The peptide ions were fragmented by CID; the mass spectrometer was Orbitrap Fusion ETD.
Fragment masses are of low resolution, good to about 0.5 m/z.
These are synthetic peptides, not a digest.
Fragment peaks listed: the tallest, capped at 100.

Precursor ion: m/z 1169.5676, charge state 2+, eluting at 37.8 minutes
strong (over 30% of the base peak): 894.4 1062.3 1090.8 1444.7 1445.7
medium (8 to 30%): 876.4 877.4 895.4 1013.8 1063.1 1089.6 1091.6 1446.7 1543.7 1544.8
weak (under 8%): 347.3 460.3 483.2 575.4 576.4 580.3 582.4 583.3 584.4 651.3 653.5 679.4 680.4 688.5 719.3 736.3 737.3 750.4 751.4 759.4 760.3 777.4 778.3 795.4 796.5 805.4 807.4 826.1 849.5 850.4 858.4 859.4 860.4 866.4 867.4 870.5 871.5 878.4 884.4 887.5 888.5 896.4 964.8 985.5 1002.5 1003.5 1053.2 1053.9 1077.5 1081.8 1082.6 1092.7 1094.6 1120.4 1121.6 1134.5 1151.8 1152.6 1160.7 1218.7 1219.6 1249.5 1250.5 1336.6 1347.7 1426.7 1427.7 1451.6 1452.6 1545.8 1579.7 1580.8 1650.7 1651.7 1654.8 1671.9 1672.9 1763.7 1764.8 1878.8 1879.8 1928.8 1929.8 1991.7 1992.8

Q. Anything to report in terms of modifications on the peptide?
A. Yes, it bears carbamidomethylation on C7.

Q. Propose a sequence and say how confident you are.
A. ASGPPPC[+57.0215]QVPEESDQALDLSLK (0.99)

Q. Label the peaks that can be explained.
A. y4 at 460.3; y5 at 575.4; y6 at 688.5; y7 at 759.4; y8 at 887.5; y9 at 1002.5; y10 at 1089.6; y11 at 1218.7; y13 at 1444.7; y14 at 1543.7; y15 at 1671.9; y17 at 1928.8; y18^2 at 1013.8; y19^2 at 1062.3; y20^2 at 1090.8; b8 at 795.4; b9 at 894.4; b11 at 1120.4; b12 at 1249.5; b14 at 1451.6; b15 at 1579.7; b16 at 1650.7; b17 at 1763.7; b18 at 1878.8; y8-NH3 at 870.5; y9-NH3 at 985.5; y13-H2O at 1426.7; b8-H2O at 777.4; b9-H2O at 876.4; a9 at 866.4; parent-H2O^2 at 1160.7; y5 isotope at 576.4; y7 isotope at 760.3; b8 isotope at 796.5; y8-NH3 isotope at 871.5; y8 isotope at 888.5; b9 isotope at 895.4; y9 isotope at 1003.5; b11 isotope at 1121.6; y11 isotope at 1219.6; b12 isotope at 1250.5; y13 isotope at 1445.7; b14 isotope at 1452.6; y14 isotope at 1544.8; b15 isotope at 1580.8; y15 isotope at 1672.9; b18 isotope at 1879.8; y17 isotope at 1929.8

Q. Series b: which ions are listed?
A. b8, b9, b11, b12, b14, b15, b16, b17 and b18.

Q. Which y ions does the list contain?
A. y4, y5, y6, y7, y8, y9, y10, y11, y13, y14, y15, y17, y18, y19 and y20.

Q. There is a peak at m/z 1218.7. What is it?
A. Peak m/z 1218.7 -> y11: the last 11 residues (ESDQALDLSLK), charge 1+.